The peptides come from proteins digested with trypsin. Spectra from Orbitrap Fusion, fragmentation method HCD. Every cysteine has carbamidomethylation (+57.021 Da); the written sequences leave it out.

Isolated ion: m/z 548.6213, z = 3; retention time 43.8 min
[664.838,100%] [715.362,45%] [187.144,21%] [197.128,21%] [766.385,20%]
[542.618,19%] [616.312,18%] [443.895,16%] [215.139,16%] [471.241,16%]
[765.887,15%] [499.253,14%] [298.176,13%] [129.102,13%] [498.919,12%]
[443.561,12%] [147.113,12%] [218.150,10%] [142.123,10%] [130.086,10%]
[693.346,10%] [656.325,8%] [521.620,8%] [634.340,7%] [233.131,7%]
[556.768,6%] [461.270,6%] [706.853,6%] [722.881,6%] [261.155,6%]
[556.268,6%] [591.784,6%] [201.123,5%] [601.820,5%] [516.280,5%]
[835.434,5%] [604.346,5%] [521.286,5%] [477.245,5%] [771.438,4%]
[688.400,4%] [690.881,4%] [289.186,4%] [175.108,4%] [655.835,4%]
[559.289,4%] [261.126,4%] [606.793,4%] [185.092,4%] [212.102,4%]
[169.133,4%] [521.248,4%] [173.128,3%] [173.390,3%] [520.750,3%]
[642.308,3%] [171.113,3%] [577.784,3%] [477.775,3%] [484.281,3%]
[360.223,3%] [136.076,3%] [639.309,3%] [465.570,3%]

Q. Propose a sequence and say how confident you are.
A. ITTPNENNRPFAAAK
Conf.: confident

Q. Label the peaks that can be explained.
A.
129.102	y1-H2O+
130.086	y1-NH3+
147.113	y1+
187.144	a2+
197.128	b2-H2O+
201.123	y2-NH3+
212.102	internal PN
215.139	b2+
218.150	y2+
289.186	y3+
298.176	b3-H2O+
360.223	y4+
443.561	y12+++
443.895	y12+++ 13C
477.245	y13+++
542.618	p-H2O+++
559.289	y10++
604.346	y6+
616.312	y11++
655.835	y12-H2O++
656.325	b6+
664.838	y12++
706.853	y13-NH3++
715.362	y13++
765.887	y14++
766.385	y14++ 13C